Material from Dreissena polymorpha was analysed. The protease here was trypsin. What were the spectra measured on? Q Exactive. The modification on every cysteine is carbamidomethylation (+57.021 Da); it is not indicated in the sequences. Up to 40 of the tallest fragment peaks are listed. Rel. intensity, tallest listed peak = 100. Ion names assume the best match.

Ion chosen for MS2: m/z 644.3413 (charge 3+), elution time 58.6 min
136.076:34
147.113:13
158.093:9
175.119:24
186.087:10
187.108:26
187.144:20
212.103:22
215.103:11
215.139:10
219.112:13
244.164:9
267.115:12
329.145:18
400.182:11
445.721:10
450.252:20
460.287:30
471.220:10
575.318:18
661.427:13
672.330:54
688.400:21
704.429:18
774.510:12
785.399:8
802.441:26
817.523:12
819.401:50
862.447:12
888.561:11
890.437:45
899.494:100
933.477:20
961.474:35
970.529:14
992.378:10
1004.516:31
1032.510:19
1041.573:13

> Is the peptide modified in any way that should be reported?
No modification to report.

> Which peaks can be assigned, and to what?
y1 +R at 175.12, y4 +TIA at 460.29, y5 +D at 575.32, y6 +L at 688.40, y7 +N at 802.44, y8 +P at 899.49, y8++ at 450.25, y9 +A at 970.53, y10 +A at 1041.57, b6 at 672.33, b7 +F at 819.40, b8 +A at 890.44, b8++ at 445.72, b9 +A at 961.47, b10 +A at 1032.51, y1-NH3 at 158.09, a8 at 862.45, a9 at 933.48, a10 at 1004.52, internal-TI-CO at 187.14, internal-PN at 212.10, internal-TI at 215.14, internal-FA at 219.11

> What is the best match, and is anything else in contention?
#1 RLESGEFAAAPNLDTIAR	90%

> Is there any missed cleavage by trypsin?
1, namely after R1.

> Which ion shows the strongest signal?
The signal at m/z 899.494 corresponds to y8, namely the last 8 residues (PNLDTIAR), charge 1+.

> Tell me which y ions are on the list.
y1, y4, y5, y6, y7, y8, y9 and y10.